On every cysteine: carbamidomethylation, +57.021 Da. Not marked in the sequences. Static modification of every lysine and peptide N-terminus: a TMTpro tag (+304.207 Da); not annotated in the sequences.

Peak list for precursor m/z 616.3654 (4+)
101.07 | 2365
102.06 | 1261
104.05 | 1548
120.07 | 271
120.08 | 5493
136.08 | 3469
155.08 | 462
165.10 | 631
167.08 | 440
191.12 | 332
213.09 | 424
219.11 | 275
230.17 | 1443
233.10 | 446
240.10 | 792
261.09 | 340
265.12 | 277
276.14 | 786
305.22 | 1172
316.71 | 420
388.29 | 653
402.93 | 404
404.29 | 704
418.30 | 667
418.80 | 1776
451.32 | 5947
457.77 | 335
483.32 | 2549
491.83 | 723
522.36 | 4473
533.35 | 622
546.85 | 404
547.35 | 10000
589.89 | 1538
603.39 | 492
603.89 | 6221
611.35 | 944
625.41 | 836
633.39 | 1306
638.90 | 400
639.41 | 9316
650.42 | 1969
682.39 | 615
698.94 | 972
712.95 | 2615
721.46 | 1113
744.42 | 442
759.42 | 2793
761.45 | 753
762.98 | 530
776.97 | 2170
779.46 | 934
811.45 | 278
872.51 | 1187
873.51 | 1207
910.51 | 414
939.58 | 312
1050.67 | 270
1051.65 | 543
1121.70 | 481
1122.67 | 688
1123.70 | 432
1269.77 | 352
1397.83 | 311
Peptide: VKEQLAFQMEQAK
Chance of being right: 0.99
Modifications: only the fixed ones | Mass error: +5.7 ppm | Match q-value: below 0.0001 | Protein: Huntingtin-interacting protein 1-related protein (Hip1r, Q9JKY5) | Position in protein: 488-500 | Species: Mus musculus | Neutral mass: 2461.432 Da
Peaks accounted for: imm Q (101.07) | imm E (102.06) | imm M (104.05) | imm F (120.08) | AF-CO internal (191.12) | AF internal (219.11) | ME-CO internal (233.10) | ME internal (261.09) | FQ internal (276.14) | tag ion (305.22) | b1 (404.29) | b2^2 (418.80) | y1 (451.32) | b3^2 (483.32) | y2 (522.36) | b4^2 (547.35) | b5^2 (603.89) | y3-NH3 (633.39) | b6^2 (639.41) | y3 (650.42) | b7^2 (712.95) | y4-H2O (761.45) | b8^2 (776.97) | y4 (779.46) | y5 (910.51)

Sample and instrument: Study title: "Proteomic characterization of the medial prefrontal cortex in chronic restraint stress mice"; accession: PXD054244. Sample from Mus musculus. Sample details: material: medial prefrontal cortex. Protease for the digest: trypsin. MS instrument: Orbitrap Fusion Lumos.